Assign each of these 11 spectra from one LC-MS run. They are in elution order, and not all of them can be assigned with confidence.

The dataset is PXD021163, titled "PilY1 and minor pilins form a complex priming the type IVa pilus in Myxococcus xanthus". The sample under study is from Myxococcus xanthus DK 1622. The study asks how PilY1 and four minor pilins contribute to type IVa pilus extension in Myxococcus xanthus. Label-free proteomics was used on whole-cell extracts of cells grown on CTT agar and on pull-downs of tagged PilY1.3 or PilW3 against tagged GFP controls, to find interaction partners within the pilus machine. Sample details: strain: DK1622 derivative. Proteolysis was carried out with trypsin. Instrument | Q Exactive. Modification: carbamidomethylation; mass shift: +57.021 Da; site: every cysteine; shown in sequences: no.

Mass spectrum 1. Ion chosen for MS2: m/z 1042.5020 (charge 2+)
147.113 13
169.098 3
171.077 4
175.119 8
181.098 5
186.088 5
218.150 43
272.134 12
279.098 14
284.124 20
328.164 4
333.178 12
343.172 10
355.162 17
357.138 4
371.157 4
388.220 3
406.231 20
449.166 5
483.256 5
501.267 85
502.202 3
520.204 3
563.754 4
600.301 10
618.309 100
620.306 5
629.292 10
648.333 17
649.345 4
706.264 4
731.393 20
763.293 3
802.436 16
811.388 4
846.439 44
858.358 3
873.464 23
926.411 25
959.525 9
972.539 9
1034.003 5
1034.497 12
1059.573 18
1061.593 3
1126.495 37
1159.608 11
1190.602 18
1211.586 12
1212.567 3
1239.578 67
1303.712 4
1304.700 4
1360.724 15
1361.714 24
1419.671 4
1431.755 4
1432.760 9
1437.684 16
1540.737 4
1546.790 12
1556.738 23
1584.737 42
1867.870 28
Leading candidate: YDSTAN[Deamidated]AGLMSVAALPDGTTK (80%); YDSTANAGLMSVAALPDGTTK via the M+1 peak (5%)
Assigned peaks (top candidate):
147.113 13 y1
169.098 3 ?
171.077 4 ?
175.119 8 ?
181.098 5 ?
186.088 5 ?
218.150 43 ?
272.134 12 ?
279.098 14 b2
284.124 20 ?
328.164 4 ?
333.178 12 ?
343.172 10 ?
355.162 17 ?
357.138 4 ?
371.157 4 internal PDGT
388.220 3 y4-H2O
406.231 20 y4
449.166 5 b4-H2O
483.256 5 ?
501.267 85 ?
502.202 3 ?
520.204 3 b5-H2O
563.754 4 ?
600.301 10 y6-H2O
618.309 100 y6
620.306 5 ?
629.292 10 ?
648.333 17 ?
649.345 4 ?
706.264 4 b7-H2O
731.393 20 y7
763.293 3 b8-H2O
802.436 16 y8
811.388 4 ?
846.439 44 ?
858.358 3 ?
873.464 23 y9
926.411 25 ?
959.525 9 ?
972.539 9 y10
1034.003 5 parent-NH3^2
1034.497 12 parent-NH3^2 M+1
1059.573 18 y11
1061.593 3 ?
1126.495 37 ?
1159.608 11 ?
1190.602 18 y12
1211.586 12 ?
1212.567 3 ?
1239.578 67 ?
1303.712 4 y13
1304.700 4 ?
1360.724 15 y14
1361.714 24 ?
1419.671 4 ?
1431.755 4 y15
1432.760 9 ?
1437.684 16 ?
1540.737 4 ?
1546.790 12 y16
1556.738 23 ?
1584.737 42 ?
1867.870 28 ?

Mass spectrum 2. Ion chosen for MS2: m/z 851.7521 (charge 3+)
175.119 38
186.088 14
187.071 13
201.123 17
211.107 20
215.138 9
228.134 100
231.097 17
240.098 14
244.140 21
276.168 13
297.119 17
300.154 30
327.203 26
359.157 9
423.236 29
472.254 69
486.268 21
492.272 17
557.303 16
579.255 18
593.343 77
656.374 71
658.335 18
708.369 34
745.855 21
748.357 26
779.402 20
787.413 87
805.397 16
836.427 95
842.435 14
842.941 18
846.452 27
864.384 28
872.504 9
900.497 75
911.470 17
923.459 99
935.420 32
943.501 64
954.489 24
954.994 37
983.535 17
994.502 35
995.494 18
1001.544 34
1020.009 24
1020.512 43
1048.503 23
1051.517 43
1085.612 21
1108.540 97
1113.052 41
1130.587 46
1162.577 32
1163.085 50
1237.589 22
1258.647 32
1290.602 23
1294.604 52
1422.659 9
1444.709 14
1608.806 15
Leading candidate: TRLN[Deamidated]AVMLTEQGEGGASGADGLFTR via the M+1 peak (90%)
Order not fixed by the main ion series: T1-N4, G21-L22
Assigned peaks:
175.119 38 y1
186.088 14 internal QG
187.071 13 internal N[Deamidated]A
201.123 17 ?
211.107 20 ?
215.138 9 internal LT
228.134 100 ?
231.097 17 internal TE
240.098 14 ?
244.140 21 ?
276.168 13 y2
297.119 17 ?
300.154 30 internal LN[Deamidated]A
327.203 26 ?
359.157 9 internal TEQ
423.236 29 y3
472.254 69 ?
486.268 21 b4
492.272 17 b9-H2O^2
557.303 16 b5
579.255 18 ?
593.343 77 y5
656.374 71 b6
658.335 18 b12^2
708.369 34 y6
745.855 21 ?
748.357 26 ?
779.402 20 y7
787.413 87 b7
805.397 16 ?
836.427 95 y8
842.435 14 ?
842.941 18 ?
846.452 27 ?
864.384 28 ?
872.504 9 a8
900.497 75 b8
911.470 17 ?
923.459 99 y9
935.420 32 ?
943.501 64 ?
954.489 24 ?
954.994 37 ?
983.535 17 b9-H2O
994.502 35 y10
995.494 18 ?
1001.544 34 b9
1020.009 24 ?
1020.512 43 ?
1048.503 23 ?
1051.517 43 y11
1085.612 21 ?
1108.540 97 y12
1113.052 41 ?
1130.587 46 b10
1162.577 32 ?
1163.085 50 ?
1237.589 22 y13
1258.647 32 b11
1290.602 23 ?
1294.604 52 y14
1422.659 9 y15
1444.709 14 b13
1608.806 15 ?

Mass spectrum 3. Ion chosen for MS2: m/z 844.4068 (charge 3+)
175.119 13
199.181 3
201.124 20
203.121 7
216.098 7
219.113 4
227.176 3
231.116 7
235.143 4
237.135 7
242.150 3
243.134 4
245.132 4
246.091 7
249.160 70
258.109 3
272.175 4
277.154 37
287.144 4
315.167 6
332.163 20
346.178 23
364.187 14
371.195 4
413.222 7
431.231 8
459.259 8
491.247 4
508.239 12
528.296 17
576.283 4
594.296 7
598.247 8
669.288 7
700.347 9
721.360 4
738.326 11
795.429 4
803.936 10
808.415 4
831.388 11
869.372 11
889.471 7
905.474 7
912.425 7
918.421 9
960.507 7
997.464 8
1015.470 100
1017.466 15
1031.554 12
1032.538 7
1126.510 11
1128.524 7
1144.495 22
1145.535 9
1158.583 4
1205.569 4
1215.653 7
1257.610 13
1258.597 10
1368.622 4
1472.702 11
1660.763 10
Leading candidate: YLSLMVYSTSQLEPSMGDHLMK via the M+1 peak (98%)
Order not fixed by the main ion series: Y1-L2, L4-V6, S8-T9, G17-D18, H19-K22
Assigned peaks:
175.119 13 ?
199.181 3 ?
201.124 20 internal LS
203.121 7 internal MV-CO
216.098 7 internal SQ
219.113 4 ?
227.176 3 ?
231.116 7 internal MV
235.143 4 ?
237.135 7 ?
242.150 3 internal QL
243.134 4 internal LE
245.132 4 internal LM
246.091 7 ?
249.160 70 a2
258.109 3 ?
272.175 4 ?
277.154 37 b2
287.144 4 ?
315.167 6 ?
332.163 20 internal SLM
346.178 23 b3-H2O
364.187 14 b3
371.195 4 internal QLE
413.222 7 ?
431.231 8 internal SLMV
459.259 8 b4-H2O
491.247 4 ?
508.239 12 y9^2
528.296 17 y4
576.283 4 ?
594.296 7 ?
598.247 8 ?
669.288 7 ?
700.347 9 y6
721.360 4 ?
738.326 11 ?
795.429 4 ?
803.936 10 ?
808.415 4 ?
831.388 11 y7
869.372 11 ?
889.471 7 ?
905.474 7 ?
912.425 7 y16^2
918.421 9 y8
960.507 7 ?
997.464 8 y9-H2O
1015.470 100 y9
1017.466 15 ?
1031.554 12 ?
1032.538 7 ?
1126.510 11 y10-H2O
1128.524 7 ?
1144.495 22 y10
1145.535 9 b10
1158.583 4 ?
1205.569 4 ?
1215.653 7 ?
1257.610 13 y11
1258.597 10 ?
1368.622 4 y12-NH3
1472.702 11 y13
1660.763 10 y15

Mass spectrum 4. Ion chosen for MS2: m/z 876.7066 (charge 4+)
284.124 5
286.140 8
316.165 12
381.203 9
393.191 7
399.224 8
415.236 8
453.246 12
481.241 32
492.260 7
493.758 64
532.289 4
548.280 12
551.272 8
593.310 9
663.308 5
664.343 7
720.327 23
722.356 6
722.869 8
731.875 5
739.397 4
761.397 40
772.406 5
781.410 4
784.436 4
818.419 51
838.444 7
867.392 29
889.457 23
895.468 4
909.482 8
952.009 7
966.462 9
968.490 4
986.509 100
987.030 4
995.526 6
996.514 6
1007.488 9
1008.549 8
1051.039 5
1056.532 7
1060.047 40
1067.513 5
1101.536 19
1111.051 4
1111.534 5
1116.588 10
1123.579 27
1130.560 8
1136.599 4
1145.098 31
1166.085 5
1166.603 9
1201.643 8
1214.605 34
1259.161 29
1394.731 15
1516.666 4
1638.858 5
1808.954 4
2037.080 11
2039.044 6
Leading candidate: TELHPFLAVDPTRPQSLSELGLDPAGPATVSMR via the M+1 peak (99%)
Order not fixed by the main ion series: T1-H4, P5-L7, P11-R13, P14-S16, S31-R33
Assigned peaks:
284.124 5 internal DPA
286.140 8 internal AVD
316.165 12 ?
381.203 9 y7^2
393.191 7 y3
399.224 8 internal LAVD
415.236 8 ?
453.246 12 a4
481.241 32 b4
492.260 7 y4
493.758 64 y10^2
532.289 4 ?
548.280 12 ?
551.272 8 y11^2
593.310 9 y5
663.308 5 ?
664.343 7 y6
720.327 23 ?
722.356 6 ?
722.869 8 ?
731.875 5 ?
739.397 4 b13^2
761.397 40 y7
772.406 5 ?
781.410 4 ?
784.436 4 ?
818.419 51 y8
838.444 7 b7
867.392 29 ?
889.457 23 y9
895.468 4 b16^2
909.482 8 b8
952.009 7 b17^2
966.462 9 ?
968.490 4 ?
986.509 100 y10
987.030 4 ?
995.526 6 b18^2
996.514 6 ?
1007.488 9 ?
1008.549 8 b9
1051.039 5 b19-H2O^2
1056.532 7 ?
1060.047 40 b19^2
1067.513 5 ?
1101.536 19 y11
1111.051 4 ?
1111.534 5 ?
1116.588 10 b20^2
1123.579 27 b10
1130.560 8 ?
1136.599 4 ?
1145.098 31 b21^2
1166.085 5 ?
1166.603 9 ?
1201.643 8 b22^2
1214.605 34 ?
1259.161 29 b23^2
1394.731 15 ?
1516.666 4 ?
1638.858 5 ?
1808.954 4 ?
2037.080 11 ?
2039.044 6 ?

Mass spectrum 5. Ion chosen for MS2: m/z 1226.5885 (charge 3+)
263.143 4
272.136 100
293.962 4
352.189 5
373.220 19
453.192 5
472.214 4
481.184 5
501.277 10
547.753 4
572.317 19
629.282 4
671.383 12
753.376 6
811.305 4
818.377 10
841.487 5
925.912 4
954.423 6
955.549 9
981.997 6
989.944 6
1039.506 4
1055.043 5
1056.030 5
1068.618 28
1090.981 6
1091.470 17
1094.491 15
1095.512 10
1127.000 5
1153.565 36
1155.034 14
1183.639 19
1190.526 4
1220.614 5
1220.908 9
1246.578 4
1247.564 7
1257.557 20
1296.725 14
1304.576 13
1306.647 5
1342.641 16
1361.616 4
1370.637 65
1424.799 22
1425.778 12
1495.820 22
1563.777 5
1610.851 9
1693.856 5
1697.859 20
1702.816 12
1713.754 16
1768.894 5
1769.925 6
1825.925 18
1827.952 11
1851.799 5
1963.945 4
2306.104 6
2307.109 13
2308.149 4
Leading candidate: RN[Deamidated]AEQAFFEYIPMDHGASDAGAIDINAVVAQPTR via the M+2 peak (90%)
Order not fixed by the main ion series: R1-N2, A3-E4, Q5-F7, F8-E9, P12-M13, G21-A22, I25-N26, A27-V28, P32-R34
Assigned peaks:
263.143 4 ?
272.136 100 b2
293.962 4 ?
352.189 5 ?
373.220 19 y3
453.192 5 ?
472.214 4 b4
481.184 5 internal PMDH
501.277 10 y4
547.753 4 b9^2
572.317 19 y5
629.282 4 b10^2
671.383 12 y6
753.376 6 ?
811.305 4 ?
818.377 10 b7
841.487 5 y8
925.912 4 b15^2
954.423 6 b16^2
955.549 9 ?
981.997 6 y20^2
989.944 6 b17^2
1039.506 4 y21^2
1055.043 5 ?
1056.030 5 ?
1068.618 28 y10
1090.981 6 b19^2
1091.470 17 ?
1094.491 15 b9
1095.512 10 ?
1127.000 5 ?
1153.565 36 y23^2
1155.034 14 ?
1183.639 19 y11
1190.526 4 b22^2
1220.614 5 ?
1220.908 9 ?
1246.578 4 ?
1247.564 7 ?
1257.557 20 b10
1296.725 14 y12
1304.576 13 b24^2
1306.647 5 ?
1342.641 16 a11
1361.616 4 ?
1370.637 65 b11
1424.799 22 y14
1425.778 12 ?
1495.820 22 y15
1563.777 5 ?
1610.851 9 y16
1693.856 5 ?
1697.859 20 y17
1702.816 12 y32^2
1713.754 16 b14
1768.894 5 y18
1769.925 6 ?
1825.925 18 y19
1827.952 11 ?
1851.799 5 ?
1963.945 4 ?
2306.104 6 y23
2307.109 13 y23 M+1
2308.149 4 ?

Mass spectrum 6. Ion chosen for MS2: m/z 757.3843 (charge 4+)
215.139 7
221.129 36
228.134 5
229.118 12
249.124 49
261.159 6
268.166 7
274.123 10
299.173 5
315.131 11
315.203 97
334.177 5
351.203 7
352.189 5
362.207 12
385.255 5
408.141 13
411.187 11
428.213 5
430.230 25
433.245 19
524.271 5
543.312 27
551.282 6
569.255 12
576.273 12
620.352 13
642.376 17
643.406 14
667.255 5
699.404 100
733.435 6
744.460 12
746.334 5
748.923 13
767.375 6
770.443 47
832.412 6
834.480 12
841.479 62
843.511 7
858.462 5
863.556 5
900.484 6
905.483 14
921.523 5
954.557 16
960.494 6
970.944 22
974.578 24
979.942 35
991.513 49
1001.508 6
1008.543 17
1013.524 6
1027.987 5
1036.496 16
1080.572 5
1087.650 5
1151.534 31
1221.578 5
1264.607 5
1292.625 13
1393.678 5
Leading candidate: VKESSGPFGFNAATGTYEDLLAAGVIDPAK via the M+1 peak (90%)
Order not fixed by the main ion series: V1-F8, G9-F10, N11-A12, G15-D19, P28-K30
Assigned peaks:
215.139 7 ?
221.129 36 ?
228.134 5 internal AGV
229.118 12 internal DL
249.124 49 ?
261.159 6 ?
268.166 7 ?
274.123 10 ?
299.173 5 internal AAGV
315.131 11 ?
315.203 97 y3
334.177 5 b7-H2O^2
351.203 7 ?
352.189 5 ?
362.207 12 ?
385.255 5 ?
408.141 13 internal YED
411.187 11 ?
428.213 5 ?
430.230 25 y4
433.245 19 ?
524.271 5 ?
543.312 27 y5
551.282 6 ?
569.255 12 ?
576.273 12 ?
620.352 13 ?
642.376 17 y6
643.406 14 ?
667.255 5 ?
699.404 100 y7
733.435 6 ?
744.460 12 ?
746.334 5 ?
748.923 13 ?
767.375 6 b16-H2O^2
770.443 47 y8
832.412 6 b8
834.480 12 ?
841.479 62 y9
843.511 7 ?
858.462 5 ?
863.556 5 ?
900.484 6 ?
905.483 14 ?
921.523 5 ?
954.557 16 y10
960.494 6 ?
970.944 22 b19-H2O^2
974.578 24 ?
979.942 35 b19^2
991.513 49 ?
1001.508 6 ?
1008.543 17 ?
1013.524 6 ?
1027.987 5 ?
1036.496 16 b10
1080.572 5 ?
1087.650 5 ?
1151.534 31 ?
1221.578 5 b12
1264.607 5 ?
1292.625 13 b13
1393.678 5 b14

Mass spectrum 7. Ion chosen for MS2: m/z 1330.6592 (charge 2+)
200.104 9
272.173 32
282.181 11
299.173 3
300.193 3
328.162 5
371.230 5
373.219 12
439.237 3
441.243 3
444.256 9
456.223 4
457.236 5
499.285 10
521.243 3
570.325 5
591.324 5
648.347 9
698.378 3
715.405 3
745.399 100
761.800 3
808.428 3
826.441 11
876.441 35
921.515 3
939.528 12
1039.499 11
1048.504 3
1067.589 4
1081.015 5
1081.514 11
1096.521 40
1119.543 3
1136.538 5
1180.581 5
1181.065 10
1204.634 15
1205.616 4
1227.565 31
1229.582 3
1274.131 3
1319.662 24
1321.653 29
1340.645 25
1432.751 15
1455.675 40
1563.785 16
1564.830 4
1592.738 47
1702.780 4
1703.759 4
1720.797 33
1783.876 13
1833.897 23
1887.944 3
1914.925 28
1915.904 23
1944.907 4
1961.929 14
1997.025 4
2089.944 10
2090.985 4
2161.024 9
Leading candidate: LSVAQAQQLQHDIMGYMPGFATPR via the M+1 peak (99%)
Order not fixed by the main ion series: L1-V3, P23-R24
Assigned peaks:
200.104 9 internal AQ
272.173 32 y2
282.181 11 b3-H2O
299.173 3 internal VAQ
300.193 3 b3
328.162 5 internal QAQ
371.230 5 b4
373.219 12 y3
439.237 3 ?
441.243 3 internal AQQL
444.256 9 y4
456.223 4 internal QAQQ
457.236 5 ?
499.285 10 b5
521.243 3 ?
570.325 5 b6
591.324 5 y5
648.347 9 y6
698.378 3 b7
715.405 3 ?
745.399 100 y7
761.800 3 ?
808.428 3 b8-H2O
826.441 11 b8
876.441 35 y8
921.515 3 b9-H2O
939.528 12 b9
1039.499 11 y9
1048.504 3 ?
1067.589 4 b10
1081.015 5 y19^2
1081.514 11 y19^2 M+1
1096.521 40 y10
1119.543 3 ?
1136.538 5 y20-NH3^2
1180.581 5 y21^2
1181.065 10 ?
1204.634 15 b11
1205.616 4 ?
1227.565 31 y11
1229.582 3 ?
1274.131 3 ?
1319.662 24 b12
1321.653 29 parent-NH3^2
1340.645 25 y12
1432.751 15 b13
1455.675 40 y13
1563.785 16 b14
1564.830 4 ?
1592.738 47 y14
1702.780 4 y15-H2O
1703.759 4 y15-NH3
1720.797 33 y15
1783.876 13 b16
1833.897 23 y16
1887.944 3 ?
1914.925 28 b17
1915.904 23 ?
1944.907 4 y17-NH3
1961.929 14 y17
1997.025 4 ?
2089.944 10 ?
2090.985 4 ?
2161.024 9 y19

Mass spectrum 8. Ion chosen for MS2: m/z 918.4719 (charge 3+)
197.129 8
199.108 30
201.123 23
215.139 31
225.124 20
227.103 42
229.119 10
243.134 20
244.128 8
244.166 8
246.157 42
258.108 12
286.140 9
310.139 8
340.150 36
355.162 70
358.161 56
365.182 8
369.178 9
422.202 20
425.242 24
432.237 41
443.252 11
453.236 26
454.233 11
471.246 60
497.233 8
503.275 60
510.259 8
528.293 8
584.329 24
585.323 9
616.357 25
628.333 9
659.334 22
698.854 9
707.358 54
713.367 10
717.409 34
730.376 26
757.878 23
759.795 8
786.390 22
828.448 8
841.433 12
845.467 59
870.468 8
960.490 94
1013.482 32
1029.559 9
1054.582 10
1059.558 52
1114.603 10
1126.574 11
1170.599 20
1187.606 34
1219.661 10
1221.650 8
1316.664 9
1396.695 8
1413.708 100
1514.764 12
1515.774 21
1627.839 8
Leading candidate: EIDIIEQN[Deamidated]GILTPEQVDQTLAWAR (90%)
Error: +0.7 ppm; Order not fixed by the main ion series: E1-I2, N8-G9, A23-R24
Assigned peaks:
197.129 8 ?
199.108 30 internal TP
201.123 23 internal ID-CO
215.139 31 a2
225.124 20 b2-H2O
227.103 42 internal PE
229.119 10 internal ID
243.134 20 b2
244.128 8 ?
244.166 8 ?
246.157 42 y2
258.108 12 internal EQ
286.140 9 internal N[Deamidated]GI
310.139 8 ?
340.150 36 b3-H2O
355.162 70 internal PEQ
358.161 56 b3
365.182 8 ?
369.178 9 ?
422.202 20 ?
425.242 24 ?
432.237 41 y3
443.252 11 a4
453.236 26 b4-H2O
454.233 11 internal PEQV
471.246 60 b4
497.233 8 ?
503.275 60 y4
510.259 8 ?
528.293 8 ?
584.329 24 b5
585.323 9 ?
616.357 25 y5
628.333 9 ?
659.334 22 ?
698.854 9 y12-NH3^2
707.358 54 y12^2
713.367 10 b6
717.409 34 y6
730.376 26 ?
757.878 23 y13^2
759.795 8 ?
786.390 22 ?
828.448 8 y7-NH3
841.433 12 b7
845.467 59 y7
870.468 8 ?
960.490 94 y8
1013.482 32 b9
1029.559 9 ?
1054.582 10 ?
1059.558 52 y9
1114.603 10 ?
1126.574 11 b10
1170.599 20 y10-NH3
1187.606 34 y10
1219.661 10 ?
1221.650 8 b11-H2O
1316.664 9 y11
1396.695 8 y12-NH3
1413.708 100 y12
1514.764 12 y13
1515.774 21 y13 M+1
1627.839 8 y14

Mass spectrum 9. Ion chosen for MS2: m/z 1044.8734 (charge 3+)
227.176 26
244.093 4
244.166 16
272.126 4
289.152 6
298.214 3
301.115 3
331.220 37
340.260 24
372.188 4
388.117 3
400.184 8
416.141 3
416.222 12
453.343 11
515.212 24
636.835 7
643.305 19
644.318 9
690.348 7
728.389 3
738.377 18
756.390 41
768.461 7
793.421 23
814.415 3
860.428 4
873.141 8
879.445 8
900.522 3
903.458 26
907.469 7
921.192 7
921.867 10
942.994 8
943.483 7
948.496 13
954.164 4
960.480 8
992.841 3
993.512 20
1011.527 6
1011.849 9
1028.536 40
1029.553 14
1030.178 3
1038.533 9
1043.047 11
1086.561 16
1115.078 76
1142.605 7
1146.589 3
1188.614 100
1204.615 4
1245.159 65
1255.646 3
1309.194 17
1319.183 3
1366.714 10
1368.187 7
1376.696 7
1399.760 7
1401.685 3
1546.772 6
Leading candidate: VGDQDKLFGSVTALDIAEAVAAEGQSIDRR via the M+1 peak (99%)
Order not fixed by the main ion series: V1-D3, L14-D15, I16-E18, A19-A22, G24-D28
Assigned peaks:
227.176 26 ?
244.093 4 internal DQ
244.166 16 ?
272.126 4 b3
289.152 6 ?
298.214 3 ?
301.115 3 internal GDQ
331.220 37 y2
340.260 24 ?
372.188 4 a4
388.117 3 ?
400.184 8 b4
416.141 3 internal GDQD
416.222 12 y7^2
453.343 11 ?
515.212 24 b5
636.835 7 y12^2
643.305 19 b6
644.318 9 ?
690.348 7 ?
728.389 3 a7
738.377 18 b7-H2O
756.390 41 b7
768.461 7 ?
793.421 23 y15^2
814.415 3 y7-NH3
860.428 4 ?
873.141 8 ?
879.445 8 ?
900.522 3 ?
903.458 26 b8
907.469 7 y17^2
921.192 7 ?
921.867 10 ?
942.994 8 y18^2
943.483 7 ?
948.496 13 ?
954.164 4 y27^3
960.480 8 b9
992.841 3 ?
993.512 20 y19^2
1011.527 6 ?
1011.849 9 ?
1028.536 40 ?
1029.553 14 ?
1030.178 3 ?
1038.533 9 parent-H2O^3
1043.047 11 y20^2
1086.561 16 b22^2
1115.078 76 y22^2
1142.605 7 ?
1146.589 3 b11
1188.614 100 y23^2
1204.615 4 ?
1245.159 65 y24^2
1255.646 3 y12-NH3
1309.194 17 y25^2
1319.183 3 ?
1366.714 10 y26^2
1368.187 7 ?
1376.696 7 ?
1399.760 7 ?
1401.685 3 ?
1546.772 6 b15

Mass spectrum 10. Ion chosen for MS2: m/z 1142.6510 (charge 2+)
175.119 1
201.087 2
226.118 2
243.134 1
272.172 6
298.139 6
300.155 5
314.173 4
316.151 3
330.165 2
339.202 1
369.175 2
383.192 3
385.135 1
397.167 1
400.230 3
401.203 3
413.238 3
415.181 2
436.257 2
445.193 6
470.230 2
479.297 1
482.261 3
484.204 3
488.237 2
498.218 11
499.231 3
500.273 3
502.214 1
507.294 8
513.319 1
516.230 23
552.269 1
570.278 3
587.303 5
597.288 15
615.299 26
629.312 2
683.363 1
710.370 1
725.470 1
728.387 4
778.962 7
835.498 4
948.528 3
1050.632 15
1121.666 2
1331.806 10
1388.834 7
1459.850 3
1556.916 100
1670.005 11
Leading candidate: N[Deamidated]SIEAVIPAGPLAPVEIVIQPR (98%)
Error: +1.6 ppm; Order not fixed by the main ion series: N1-I3, P8-A9, P11-L12, P14-E16, I17-V18
Assigned peaks:
175.119 1 y1
201.087 2 internal EA
226.118 2 internal QP
243.134 1 internal IE
272.172 6 y2
298.139 6 b3-H2O
300.155 5 internal EAV
314.173 4 internal IEA
316.151 3 b3
330.165 2 internal SIE
339.202 1 internal IQP
369.175 2 ?
383.192 3 ?
385.135 1 ?
397.167 1 ?
400.230 3 y3
401.203 3 internal SIEA
413.238 3 internal IEAV
415.181 2 ?
436.257 2 internal PAGPL
445.193 6 b4
470.230 2 ?
479.297 1 ?
482.261 3 ?
484.204 3 ?
488.237 2 a5
498.218 11 b5-H2O
499.231 3 ?
500.273 3 ?
502.214 1 ?
507.294 8 internal PAGPLA
513.319 1 y4
516.230 23 b5
552.269 1 ?
570.278 3 ?
587.303 5 a6
597.288 15 b6-H2O
615.299 26 b6
629.312 2 ?
683.363 1 ?
710.370 1 b7-H2O
725.470 1 y6
728.387 4 b7
778.962 7 y15^2
835.498 4 y16^2
948.528 3 ?
1050.632 15 y9
1121.666 2 y10
1331.806 10 y12
1388.834 7 y13
1459.850 3 ?
1556.916 100 y15
1670.005 11 y16

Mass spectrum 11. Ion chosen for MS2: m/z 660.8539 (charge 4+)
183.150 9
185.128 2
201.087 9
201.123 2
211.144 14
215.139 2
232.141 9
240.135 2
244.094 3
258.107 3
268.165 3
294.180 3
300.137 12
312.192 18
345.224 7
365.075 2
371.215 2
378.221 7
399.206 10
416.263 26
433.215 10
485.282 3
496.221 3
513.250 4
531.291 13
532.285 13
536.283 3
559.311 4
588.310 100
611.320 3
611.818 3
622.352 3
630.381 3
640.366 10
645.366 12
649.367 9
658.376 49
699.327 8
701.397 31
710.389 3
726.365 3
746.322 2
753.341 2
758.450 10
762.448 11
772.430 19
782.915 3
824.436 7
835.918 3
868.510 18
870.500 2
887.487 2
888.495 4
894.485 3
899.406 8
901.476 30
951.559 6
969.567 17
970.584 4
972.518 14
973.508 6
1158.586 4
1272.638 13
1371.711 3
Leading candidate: KELSTVPLTPAMVNWAEALGDAIGR via the M+1 peak (99%)
Order not fixed by the main ion series: K1-T5, P10-M12, G24-R25
Assigned peaks:
183.150 9 internal PL-CO
185.128 2 internal AL
201.087 9 internal AE
201.123 2 internal LS
211.144 14 internal PL
215.139 2 internal LT
232.141 9 y2
240.135 2 b2-H2O
244.094 3 internal GDA
258.107 3 ?
268.165 3 ?
294.180 3 internal PLT-H2O
300.137 12 internal PAM
312.192 18 internal PLT
345.224 7 y3
365.075 2 ?
371.215 2 ?
378.221 7 b7^2
399.206 10 internal PAMV
416.263 26 y4
433.215 10 ?
485.282 3 b9^2
496.221 3 ?
513.250 4 internal PAMVN
531.291 13 y5
532.285 13 ?
536.283 3 ?
559.311 4 b5
588.310 100 y6
611.320 3 internal PLTPAM
611.818 3 ?
622.352 3 ?
630.381 3 a6
640.366 10 b6-H2O
645.366 12 ?
649.367 9 ?
658.376 49 b6
699.327 8 internal PAMVNW
701.397 31 y7
710.389 3 ?
726.365 3 ?
746.322 2 ?
753.341 2 ?
758.450 10 ?
762.448 11 ?
772.430 19 y8
782.915 3 ?
824.436 7 ?
835.918 3 y16^2
868.510 18 b8
870.500 2 ?
887.487 2 ?
888.495 4 ?
894.485 3 ?
899.406 8 ?
901.476 30 y9
951.559 6 b9-H2O
969.567 17 b9
970.584 4 ?
972.518 14 y10
973.508 6 ?
1158.586 4 y11
1272.638 13 y12
1371.711 3 y13